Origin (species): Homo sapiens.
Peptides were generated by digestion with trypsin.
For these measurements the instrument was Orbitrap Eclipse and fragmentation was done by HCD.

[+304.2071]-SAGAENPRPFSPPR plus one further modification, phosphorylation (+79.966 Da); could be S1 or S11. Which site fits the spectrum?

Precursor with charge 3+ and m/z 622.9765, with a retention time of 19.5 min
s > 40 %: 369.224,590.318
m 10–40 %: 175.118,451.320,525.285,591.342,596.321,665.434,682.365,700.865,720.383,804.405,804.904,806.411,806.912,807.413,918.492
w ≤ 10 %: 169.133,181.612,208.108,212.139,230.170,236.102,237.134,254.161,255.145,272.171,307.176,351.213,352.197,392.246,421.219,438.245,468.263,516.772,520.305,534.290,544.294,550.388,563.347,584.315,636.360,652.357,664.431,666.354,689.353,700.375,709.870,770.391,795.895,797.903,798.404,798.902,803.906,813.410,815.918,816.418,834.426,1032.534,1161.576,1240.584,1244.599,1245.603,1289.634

Site: S11. Peptide: [+304.2071]-SAGAENPRPFS[+79.9663]PPR. The signal assigned to b3+ at 520.305, b4+ at 591.342 and b5+ at 720.383 is compatible with S11 and not with S1.

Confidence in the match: almost certain, 99%
Peak labels: precursor-H3PO4+++ at 590.318; y3+ at 369.224; b11-H3PO4++ at 700.865; y6-H3PO4+ at 682.365; y1+ at 175.118; y9-H3PO4++ at 525.285; b5+ at 720.383; b4+ at 591.342; b3+ at 520.305; b6+ at 834.426; b8++ at 544.294; y8-H3PO4++ at 468.263; b6-H2O+ at 816.418; y2+ at 272.171; y3-H2O+ at 351.213; y3-NH3+ at 352.197; b1+ at 392.246; y4-H3PO4+ at 438.245; b10++ at 666.354; y2-H2O+ at 254.161; y2-NH3+ at 255.145; y13-H3PO4++ at 689.353; a4+ at 563.347